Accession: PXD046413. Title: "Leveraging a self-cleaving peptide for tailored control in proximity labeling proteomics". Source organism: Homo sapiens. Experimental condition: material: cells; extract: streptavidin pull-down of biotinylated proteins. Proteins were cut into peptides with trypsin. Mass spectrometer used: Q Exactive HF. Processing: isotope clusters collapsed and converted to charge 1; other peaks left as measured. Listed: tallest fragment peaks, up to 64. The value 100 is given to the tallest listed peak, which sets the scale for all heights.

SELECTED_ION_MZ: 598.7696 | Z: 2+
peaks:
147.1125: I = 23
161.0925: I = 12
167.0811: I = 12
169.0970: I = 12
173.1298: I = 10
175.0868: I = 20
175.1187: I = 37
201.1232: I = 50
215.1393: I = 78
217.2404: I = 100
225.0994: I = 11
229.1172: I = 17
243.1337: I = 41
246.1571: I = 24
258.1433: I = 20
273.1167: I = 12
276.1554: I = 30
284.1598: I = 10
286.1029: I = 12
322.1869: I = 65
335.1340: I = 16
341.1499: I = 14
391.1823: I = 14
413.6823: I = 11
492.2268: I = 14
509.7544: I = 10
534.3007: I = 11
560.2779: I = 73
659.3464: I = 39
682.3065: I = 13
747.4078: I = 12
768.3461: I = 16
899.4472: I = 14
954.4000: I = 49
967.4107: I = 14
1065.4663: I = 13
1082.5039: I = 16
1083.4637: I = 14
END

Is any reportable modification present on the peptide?
No, there is none to report.

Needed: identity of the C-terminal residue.
Lysine (K)

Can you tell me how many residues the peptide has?
10 residues.

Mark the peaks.
y1 = 147.11; a2 = 215.14; b2 = 243.13; y2-H2O = 258.14; y2 = 276.16; y3 = 391.18; y4 = 492.23; y6 = 768.35; y8 = 954.40; y9 = 1083.46

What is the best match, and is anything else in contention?
LEADFETDEK (99%)

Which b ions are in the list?
b2.